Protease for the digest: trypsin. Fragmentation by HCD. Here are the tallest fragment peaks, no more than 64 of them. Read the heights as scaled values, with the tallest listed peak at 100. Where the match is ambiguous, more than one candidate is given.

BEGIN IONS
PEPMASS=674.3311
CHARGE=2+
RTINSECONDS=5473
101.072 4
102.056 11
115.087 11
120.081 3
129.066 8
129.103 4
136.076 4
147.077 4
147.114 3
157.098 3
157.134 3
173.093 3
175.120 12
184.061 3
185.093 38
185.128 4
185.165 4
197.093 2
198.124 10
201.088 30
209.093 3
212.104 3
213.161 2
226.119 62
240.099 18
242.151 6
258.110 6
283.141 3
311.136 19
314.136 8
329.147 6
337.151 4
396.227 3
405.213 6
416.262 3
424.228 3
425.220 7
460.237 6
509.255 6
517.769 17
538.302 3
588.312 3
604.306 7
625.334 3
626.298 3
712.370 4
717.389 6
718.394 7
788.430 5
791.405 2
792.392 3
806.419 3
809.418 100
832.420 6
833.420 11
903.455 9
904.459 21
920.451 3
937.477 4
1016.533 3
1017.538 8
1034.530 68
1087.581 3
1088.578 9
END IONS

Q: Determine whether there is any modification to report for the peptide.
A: Yes. Present: acetylation on the N-terminus.

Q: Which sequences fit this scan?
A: (ac)-AAEPQPSSLSYR, firm, 99%

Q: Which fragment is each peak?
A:
809.418: y7
1034.530: y9
226.119: int. PQ
185.093: b2
201.088: int. AE
517.769: y9++
175.120: y1
102.056: immonium E
198.124: int. PQ-CO
314.136: b3
425.220: y3
405.213: y7++
460.237: y8-H2O++
509.255: y9-NH3++
136.076: immonium Y
937.477: y8
101.072: immonium Q
712.370: y6
792.392: y7-NH3
173.093: int. AE-CO
625.334: y5
538.302: y4
920.451: y8-NH3
157.098: a2
791.405: y7-H2O

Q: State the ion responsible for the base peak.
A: The ion observed at m/z 809.418 is y7. It represents the last 7 residues (PSSLSYR), charge 1+.

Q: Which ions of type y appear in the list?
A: y1, y3, y4, y5, y6, y7, y8 and y9.